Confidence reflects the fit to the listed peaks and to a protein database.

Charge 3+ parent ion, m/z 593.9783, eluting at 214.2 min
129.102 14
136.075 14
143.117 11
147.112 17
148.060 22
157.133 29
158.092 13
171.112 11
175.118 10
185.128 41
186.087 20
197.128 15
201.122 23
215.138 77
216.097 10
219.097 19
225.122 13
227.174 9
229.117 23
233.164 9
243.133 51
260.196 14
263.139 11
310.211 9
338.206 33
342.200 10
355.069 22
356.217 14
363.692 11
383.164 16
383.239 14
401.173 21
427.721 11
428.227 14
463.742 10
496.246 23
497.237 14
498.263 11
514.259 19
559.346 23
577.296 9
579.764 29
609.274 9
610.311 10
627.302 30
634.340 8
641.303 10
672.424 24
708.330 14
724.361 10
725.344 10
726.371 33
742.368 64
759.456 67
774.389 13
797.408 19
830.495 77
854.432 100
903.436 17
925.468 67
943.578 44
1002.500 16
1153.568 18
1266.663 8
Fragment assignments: 129.102: y1-H2O | 147.112: y1 | 158.092: a2 | 186.087: b2 | 342.200: LLD internal | 363.692: y6 2+ | 383.164: b4-H2O | 383.239: y3 | 401.173: b4 | 427.721: y8 2+ | 496.246: b5-H2O | 497.237: b5-NH3 | 498.263: y4 | 514.259: b5 | 577.296: y11 2+ | 610.311: b6-NH3 | 627.302: y5 | 724.361: b7-H2O | 725.344: b7-NH3 | 726.371: y6 | 742.368: b7 | 797.408: y7 | 854.432: y8 | 925.468: y9 | 1153.568: y11 | 1266.663: y12
Putative peptide: (+57.02)-AGNTLLDIAGAVEDHVK, likely
Precursor neutral mass: 1778.913 Da

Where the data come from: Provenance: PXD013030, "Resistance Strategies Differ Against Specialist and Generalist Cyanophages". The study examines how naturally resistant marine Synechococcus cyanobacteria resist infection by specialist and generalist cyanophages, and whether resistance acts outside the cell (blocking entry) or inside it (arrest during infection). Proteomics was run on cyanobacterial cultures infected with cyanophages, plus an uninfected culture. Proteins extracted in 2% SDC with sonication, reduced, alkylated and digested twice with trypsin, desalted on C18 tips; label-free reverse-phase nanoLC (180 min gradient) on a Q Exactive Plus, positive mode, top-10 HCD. Sample conditions: organism: Synechococcus; treatment: cyanophage infection. The proteins were cleaved with trypsin. MS/MS fragmentation: HCD.